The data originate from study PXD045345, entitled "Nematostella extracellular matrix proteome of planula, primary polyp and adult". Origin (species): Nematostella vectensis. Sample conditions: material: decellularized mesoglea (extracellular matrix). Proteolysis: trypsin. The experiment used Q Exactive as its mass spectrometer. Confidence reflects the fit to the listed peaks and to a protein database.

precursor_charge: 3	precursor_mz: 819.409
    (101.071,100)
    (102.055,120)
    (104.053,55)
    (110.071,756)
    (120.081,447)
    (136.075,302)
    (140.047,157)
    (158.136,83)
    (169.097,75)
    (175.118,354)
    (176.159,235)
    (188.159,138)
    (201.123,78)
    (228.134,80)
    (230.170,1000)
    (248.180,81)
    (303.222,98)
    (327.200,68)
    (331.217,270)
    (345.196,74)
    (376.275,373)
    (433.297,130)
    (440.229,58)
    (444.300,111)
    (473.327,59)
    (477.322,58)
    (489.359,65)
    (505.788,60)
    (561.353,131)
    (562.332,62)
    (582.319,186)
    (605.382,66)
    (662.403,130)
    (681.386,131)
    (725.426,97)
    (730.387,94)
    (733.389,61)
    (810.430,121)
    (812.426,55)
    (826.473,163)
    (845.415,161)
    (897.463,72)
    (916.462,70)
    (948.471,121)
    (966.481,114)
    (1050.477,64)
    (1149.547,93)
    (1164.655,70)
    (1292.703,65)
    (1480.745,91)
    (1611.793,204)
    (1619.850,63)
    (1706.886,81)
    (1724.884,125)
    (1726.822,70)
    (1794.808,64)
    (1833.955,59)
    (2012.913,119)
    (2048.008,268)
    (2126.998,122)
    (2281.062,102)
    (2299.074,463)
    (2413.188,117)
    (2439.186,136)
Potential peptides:
#1 [+229.1629]-TIGGGDDAFNTFFAETGAGK[+229.1629] with a sodium ion in place of a proton (+21.982 Da); the site is not settled - 40%
Assigned peaks:
230.170  whole tag
120.081  F immonium
376.275  y1
331.217  b1
1611.793  y13
845.415  b7
561.353  y4
433.297  y2
662.403  y5
2012.913  y18
444.300  b2
303.222  a1
730.387  b6
228.134  internal-IGG
916.462  b8
1726.822  y14
1794.808  b15
473.327  a3